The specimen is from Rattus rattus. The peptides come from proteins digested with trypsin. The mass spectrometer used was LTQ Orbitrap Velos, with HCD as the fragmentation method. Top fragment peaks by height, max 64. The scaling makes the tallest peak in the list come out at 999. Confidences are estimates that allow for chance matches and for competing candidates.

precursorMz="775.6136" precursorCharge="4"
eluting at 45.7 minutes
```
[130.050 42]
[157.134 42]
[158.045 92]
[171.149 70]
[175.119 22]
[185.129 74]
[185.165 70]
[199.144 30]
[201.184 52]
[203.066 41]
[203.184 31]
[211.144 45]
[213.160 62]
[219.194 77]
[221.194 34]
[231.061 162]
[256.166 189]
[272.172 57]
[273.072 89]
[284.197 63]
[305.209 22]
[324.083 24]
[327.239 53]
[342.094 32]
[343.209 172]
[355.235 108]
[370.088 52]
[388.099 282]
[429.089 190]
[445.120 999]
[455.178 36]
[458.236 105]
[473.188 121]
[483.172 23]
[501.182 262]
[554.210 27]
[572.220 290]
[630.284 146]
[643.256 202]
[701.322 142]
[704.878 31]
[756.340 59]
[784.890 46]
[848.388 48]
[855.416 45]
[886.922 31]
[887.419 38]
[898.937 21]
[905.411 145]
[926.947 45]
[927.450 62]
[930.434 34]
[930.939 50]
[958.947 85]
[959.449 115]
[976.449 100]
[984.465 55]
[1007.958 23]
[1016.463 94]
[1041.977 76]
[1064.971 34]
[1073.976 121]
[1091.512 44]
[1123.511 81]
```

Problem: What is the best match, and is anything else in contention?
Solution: (ac)-DDDIAALVVDNGSGM(ox)C(cam)K(itraq8)AGFAGDDAPR - firm, 99%

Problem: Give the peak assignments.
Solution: 130.050 is a(1), 157.134 is IA-28 internal, 158.045 is b(1), 171.149 is VV-28 internal, 175.119 is y(1), 185.129 is IA internal, 185.165 is LV-28 internal, 199.144 is VV internal, 203.066 is DD-28 internal, 213.160 is LV internal, 231.061 is DD internal, 256.166 is IAA internal, 272.172 is y(2), 273.072 is b(2), 284.197 is ALV internal, 305.209 is intact tag, 343.209 is y(3), 355.235 is AALV internal, 370.088 is b(3)-18, 388.099 is b(3), 458.236 is y(4), 473.188 is a(4), 483.172 is b(4)-18, 501.182 is b(4), 554.210 is b(5)-18, 572.220 is b(5), 630.284 is y(6), 643.256 is b(6), 701.322 is y(7), 704.878 is y(11)^2, 756.340 is b(7), 784.890 is y(12)^2, 848.388 is y(8), 855.416 is b(8), 886.922 is y(14)^2, 887.419 is y(14)^2 13C, 905.411 is y(9), 926.947 is y(16)-64^2, 927.450 is y(16)-64^2 13C, 930.434 is y(15)^2, 930.939 is y(15)^2 13C, 958.947 is y(16)^2, 959.449 is y(16)^2 13C, 976.449 is y(10), 1064.971 is y(18)-17^2

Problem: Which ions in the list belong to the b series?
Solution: b1, b2, b3, b4, b5, b6, b7 and b8.

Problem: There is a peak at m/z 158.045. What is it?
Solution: You are looking at b(1) at m/z 158.045, which corresponds to the first residue (D), charge 1+.

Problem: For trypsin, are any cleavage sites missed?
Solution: Yes; the enzyme missed 1, after K17.